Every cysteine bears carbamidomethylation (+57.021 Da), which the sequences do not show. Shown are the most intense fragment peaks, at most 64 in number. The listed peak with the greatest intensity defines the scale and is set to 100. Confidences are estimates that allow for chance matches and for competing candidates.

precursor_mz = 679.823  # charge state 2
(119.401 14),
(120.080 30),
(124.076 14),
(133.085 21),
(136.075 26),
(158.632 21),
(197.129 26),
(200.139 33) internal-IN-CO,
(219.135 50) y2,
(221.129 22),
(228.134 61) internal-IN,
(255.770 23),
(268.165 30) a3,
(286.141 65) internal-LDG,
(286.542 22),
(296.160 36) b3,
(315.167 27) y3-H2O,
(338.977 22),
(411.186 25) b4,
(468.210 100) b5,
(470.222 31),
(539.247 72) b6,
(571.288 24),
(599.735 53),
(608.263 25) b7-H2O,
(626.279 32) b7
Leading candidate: (pyro)-QALDGASGETINLS
Estimated confidence: high, 90%
Other possibilities: none
Intensity explained: 61%
Bond coverage: 6 of 13
Precursor neutral mass: 1357.631 Da
Order taken from the database: Q1-L3, G8-N12, L13-S14

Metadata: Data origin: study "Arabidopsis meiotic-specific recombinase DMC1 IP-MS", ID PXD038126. Origin (species): Arabidopsis thaliana. Recorded for this sample: treatment: anti-FLAG immunoprecipitation. Protease used: trypsin. Fragmentation by HCD; spectra measured on Orbitrap Fusion Lumos.